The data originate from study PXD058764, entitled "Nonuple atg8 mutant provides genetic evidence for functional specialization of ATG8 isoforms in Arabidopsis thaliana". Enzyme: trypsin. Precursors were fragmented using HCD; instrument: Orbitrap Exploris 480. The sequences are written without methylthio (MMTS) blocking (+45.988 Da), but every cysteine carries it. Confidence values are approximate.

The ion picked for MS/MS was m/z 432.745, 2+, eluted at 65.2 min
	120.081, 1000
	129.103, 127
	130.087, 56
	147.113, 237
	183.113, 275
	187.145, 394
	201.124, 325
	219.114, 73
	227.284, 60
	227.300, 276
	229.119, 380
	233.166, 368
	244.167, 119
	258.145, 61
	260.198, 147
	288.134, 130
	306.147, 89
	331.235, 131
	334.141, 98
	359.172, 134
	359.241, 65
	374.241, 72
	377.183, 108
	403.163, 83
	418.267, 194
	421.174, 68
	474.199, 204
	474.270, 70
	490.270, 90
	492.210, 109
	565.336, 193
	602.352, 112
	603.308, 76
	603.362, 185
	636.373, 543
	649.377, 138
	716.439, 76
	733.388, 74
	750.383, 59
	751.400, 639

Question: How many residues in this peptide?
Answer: Residue count: 8.

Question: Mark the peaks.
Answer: 147.113 is y1, 260.198 is y2, 331.235 is y3, 418.267 is y4, 565.336 is y5, 636.373 is y6, 751.400 is y7, 229.119 is b2, 129.103 is y1-H2O, 130.087 is y1-NH3, 733.388 is y7-H2O, 201.124 is a2, 219.114 is int AF, 288.134 is int AFS-H2O, 306.147 is int AFS, 334.141 is int DAF, 377.183 is int AFSA, 421.174 is int DAFS, 120.081 is imm(F)

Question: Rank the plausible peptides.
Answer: LDAFSAIK, probability 99%

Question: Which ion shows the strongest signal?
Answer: m/z 120.081 is identified as imm(F), representing the immonium ion of phenylalanine.

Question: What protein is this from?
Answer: Probable phosphoinositide phosphatase SAC9 (SAC9, Q7XZU0), residues 1490 to 1497 (not unique: other genes encoding it, 4).

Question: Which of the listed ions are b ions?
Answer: b2.